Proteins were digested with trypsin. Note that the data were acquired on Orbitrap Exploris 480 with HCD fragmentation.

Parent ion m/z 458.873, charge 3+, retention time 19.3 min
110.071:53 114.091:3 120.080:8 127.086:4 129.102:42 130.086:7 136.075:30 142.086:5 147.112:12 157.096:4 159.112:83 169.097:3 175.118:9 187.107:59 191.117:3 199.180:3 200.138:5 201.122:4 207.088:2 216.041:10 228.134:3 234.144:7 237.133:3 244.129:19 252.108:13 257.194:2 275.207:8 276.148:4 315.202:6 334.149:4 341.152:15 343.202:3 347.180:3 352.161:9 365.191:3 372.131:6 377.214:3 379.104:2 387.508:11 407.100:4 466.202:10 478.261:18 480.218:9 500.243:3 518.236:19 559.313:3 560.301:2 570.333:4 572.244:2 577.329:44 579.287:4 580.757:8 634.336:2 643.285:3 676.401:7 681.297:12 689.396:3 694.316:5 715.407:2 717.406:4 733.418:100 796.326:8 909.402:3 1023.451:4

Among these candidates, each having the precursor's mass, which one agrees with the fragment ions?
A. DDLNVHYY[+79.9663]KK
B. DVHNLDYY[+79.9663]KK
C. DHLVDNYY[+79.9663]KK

Option B: DVHNLDYY[+79.9663]KK. How many b and y ions match? 6 for A, 13 for B and 6 for C.

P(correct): 95%
Fragment annotation: {"110.071": "immonium H", "129.102": "y1-H2O", "130.086": "y1-NH3", "136.075": "immonium Y", "147.112": "y1", "187.107": "a2", "216.041": "immonium Y(ph)", "257.194": "y2-H2O", "275.207": "y2", "334.149": "b3-H2O", "341.152": "y4++", "352.161": "b3", "365.191": "int. HNL", "387.508": "y8+++", "466.202": "b4", "480.218": "int. HNLD", "518.236": "y3", "572.244": "y8-NH3++", "579.287": "b5", "580.757": "y8++", "681.297": "y4", "694.316": "b6", "796.326": "y5", "909.402": "y6", "1023.451": "y7"}